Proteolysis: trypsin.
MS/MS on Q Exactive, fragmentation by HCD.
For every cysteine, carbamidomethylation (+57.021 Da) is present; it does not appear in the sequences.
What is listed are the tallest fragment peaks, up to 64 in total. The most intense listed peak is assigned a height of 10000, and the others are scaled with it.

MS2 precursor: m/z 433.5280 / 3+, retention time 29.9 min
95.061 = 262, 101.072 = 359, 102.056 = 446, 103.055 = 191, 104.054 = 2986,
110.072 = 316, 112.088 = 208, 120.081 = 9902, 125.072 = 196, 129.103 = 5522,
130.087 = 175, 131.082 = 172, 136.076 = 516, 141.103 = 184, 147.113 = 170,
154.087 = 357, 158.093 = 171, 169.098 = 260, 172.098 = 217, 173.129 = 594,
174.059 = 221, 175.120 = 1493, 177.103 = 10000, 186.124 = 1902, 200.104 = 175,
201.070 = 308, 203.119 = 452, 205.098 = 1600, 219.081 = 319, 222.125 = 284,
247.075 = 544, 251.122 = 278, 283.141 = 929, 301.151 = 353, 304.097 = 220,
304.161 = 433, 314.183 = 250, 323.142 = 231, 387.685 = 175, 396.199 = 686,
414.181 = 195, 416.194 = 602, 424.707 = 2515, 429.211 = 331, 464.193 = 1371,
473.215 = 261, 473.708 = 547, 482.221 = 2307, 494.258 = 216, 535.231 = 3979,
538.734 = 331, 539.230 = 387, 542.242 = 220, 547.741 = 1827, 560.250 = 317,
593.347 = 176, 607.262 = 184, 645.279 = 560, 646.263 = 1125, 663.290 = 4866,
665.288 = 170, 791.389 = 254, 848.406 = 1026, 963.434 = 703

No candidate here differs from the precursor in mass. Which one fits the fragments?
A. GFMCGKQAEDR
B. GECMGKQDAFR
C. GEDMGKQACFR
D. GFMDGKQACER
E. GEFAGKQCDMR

Result: D, GFMDGKQACER.

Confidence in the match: firm, 99%
Ion assignments: {"a2": 177.103, "F immonium": 120.081, "y5": 663.290, "y4": 535.231, "M immonium": 104.054, "y7 2+": 424.707, "y8 2+": 482.221, "GK internal": 186.124, "y9 2+": 547.741, "b2": 205.098, "y1": 175.120, "y3": 464.193, "y5-NH3": 646.263, "y7": 848.406, "y8": 963.434, "y6 2+": 396.199, "y7-NH3 2+": 416.194, "y5-H2O": 645.279, "y8-NH3 2+": 473.708, "MD internal": 247.075, "E immonium": 102.056, "y2": 304.161, "y9-NH3 2+": 539.230, "Q immonium": 101.072, "DGK internal": 301.151, "y9-H2O 2+": 538.734, "DGKQ internal": 429.211, "MD-CO internal": 219.081, "y8-H2O 2+": 473.215, "y6": 791.389, "GKQ internal": 314.183, "y5-H2O 2+": 323.142, "MDG internal": 304.097, "R-NH3 immonium": 112.088, "QA internal": 200.104, "y6-NH3 2+": 387.685, "y1-NH3": 158.093}